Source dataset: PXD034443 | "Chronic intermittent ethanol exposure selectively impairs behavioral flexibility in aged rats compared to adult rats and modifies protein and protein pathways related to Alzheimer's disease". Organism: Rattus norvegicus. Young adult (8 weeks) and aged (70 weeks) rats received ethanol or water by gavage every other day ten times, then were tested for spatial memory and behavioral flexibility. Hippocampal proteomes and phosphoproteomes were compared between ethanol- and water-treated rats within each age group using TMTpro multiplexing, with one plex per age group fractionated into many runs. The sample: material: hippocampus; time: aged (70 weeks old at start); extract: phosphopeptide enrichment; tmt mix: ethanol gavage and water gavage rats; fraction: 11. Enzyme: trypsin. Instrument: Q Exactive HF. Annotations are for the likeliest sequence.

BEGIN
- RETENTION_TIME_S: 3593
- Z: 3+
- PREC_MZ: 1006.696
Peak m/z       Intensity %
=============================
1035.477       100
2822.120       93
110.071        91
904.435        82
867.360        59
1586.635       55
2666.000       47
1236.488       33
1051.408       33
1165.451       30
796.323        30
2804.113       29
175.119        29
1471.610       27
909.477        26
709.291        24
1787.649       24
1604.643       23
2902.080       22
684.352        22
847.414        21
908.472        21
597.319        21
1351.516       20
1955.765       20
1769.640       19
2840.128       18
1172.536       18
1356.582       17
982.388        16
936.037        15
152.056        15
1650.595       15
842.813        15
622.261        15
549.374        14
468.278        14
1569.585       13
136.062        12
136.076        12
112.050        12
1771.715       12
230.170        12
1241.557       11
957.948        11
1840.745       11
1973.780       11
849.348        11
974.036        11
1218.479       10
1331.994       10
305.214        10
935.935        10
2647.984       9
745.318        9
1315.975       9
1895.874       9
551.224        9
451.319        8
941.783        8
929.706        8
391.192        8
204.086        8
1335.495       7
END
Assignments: 175.119: y1 | 391.192: y3 | 551.224: y4 | 622.261: y5 | 709.291: y6 | 796.323: y7 | 867.360: y8 | 982.388: y9 | 468.278: b1 | 597.319: b2 | 684.352: b3 | 847.414: b4 | 904.435: b5 | 1035.477: b6 | 1172.536: b7 | 1569.585: b10 | 842.813: b11++ | 849.348: y8-H2O | 1051.408: y10-H3PO4 | 1165.451: y11-H3PO4 | 1236.488: y12-H3PO4 | 1351.516: y13-H3PO4 | 1241.557: b8-H3PO4 | 1356.582: b9-H3PO4 | 1471.610: b10-H3PO4 | 1586.635: b11-H3PO4 | 1771.715: b13-H3PO4 | 974.036: p-H3PO4+++ | 110.071: Imm-H | 136.076: Imm-Y | 305.214: whole tag
Leading candidate: (tmtpro)-YESYGMHS(ph)DDDANS(ph)DASSAC(cam)SER (confidence 99%)
Matched intensity: 60%
Protein match: CLIP-associating protein 2 (Clasp2, Q99JD4)
Position in protein: 607-629
Protein's organism: Rattus norvegicus
Observed mass: 3017.066 Da
Order taken from the database: S8-D10, A12-S14, S21-E22